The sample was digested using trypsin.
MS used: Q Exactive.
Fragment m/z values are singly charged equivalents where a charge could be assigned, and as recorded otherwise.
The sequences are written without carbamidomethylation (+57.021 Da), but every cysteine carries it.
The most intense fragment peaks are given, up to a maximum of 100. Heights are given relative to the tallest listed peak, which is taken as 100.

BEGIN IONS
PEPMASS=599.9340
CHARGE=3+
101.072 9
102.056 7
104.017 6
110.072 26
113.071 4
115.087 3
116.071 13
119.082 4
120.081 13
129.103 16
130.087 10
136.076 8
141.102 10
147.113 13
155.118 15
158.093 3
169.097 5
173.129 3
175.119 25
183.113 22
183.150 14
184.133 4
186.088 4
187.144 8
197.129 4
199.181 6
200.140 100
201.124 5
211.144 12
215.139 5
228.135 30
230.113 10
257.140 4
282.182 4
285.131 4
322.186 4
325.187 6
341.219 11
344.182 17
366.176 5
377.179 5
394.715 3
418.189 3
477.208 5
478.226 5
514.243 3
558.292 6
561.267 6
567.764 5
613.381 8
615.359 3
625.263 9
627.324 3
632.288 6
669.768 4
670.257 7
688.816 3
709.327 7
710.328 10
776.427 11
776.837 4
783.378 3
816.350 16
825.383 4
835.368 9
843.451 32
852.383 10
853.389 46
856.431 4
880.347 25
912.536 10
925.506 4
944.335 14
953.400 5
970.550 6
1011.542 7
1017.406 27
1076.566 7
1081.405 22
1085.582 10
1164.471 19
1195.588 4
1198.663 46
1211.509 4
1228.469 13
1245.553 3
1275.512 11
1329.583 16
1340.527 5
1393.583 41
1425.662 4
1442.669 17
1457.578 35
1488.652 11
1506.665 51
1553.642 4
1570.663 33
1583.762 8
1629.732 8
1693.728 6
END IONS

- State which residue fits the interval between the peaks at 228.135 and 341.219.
  Between the peaks lies a gap of 113.084, matching leucine or isoleucine (L/I), for which the residue mass is 113.084.

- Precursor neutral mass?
  It comes to 1796.780 Da, via (m/z − 1.00728) × 3.

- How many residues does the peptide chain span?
  15 residues long.

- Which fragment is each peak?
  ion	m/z
Imm-Q	101.072
Imm-H	110.072
Imm-F	120.081
y1-NH3	158.093
y1	175.119
a2	200.140
b2	228.135
b3	341.219
y3	377.179
y4	478.226
int. TQFH	514.243
y5-CH4SO	561.267
y5	625.263
y11-H2O++	669.768
y11-NH3++	670.257
y13-H2O++	776.837
y8-CH4SO	880.347
y9-CH4SO	1017.406
y9	1081.405
y10-CH4SO	1164.471
y10	1228.469
y12-CH4SO	1393.583
y12	1457.578
y13-CH4SO	1506.665
y13-NH3	1553.642
y13	1570.663

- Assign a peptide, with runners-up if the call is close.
  NLLTQFHGM[+15.9949]DM[+15.9949]TSDR [firm]

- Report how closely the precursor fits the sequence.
  m/z (calc) = 599.9347; error = -1.1 ppm.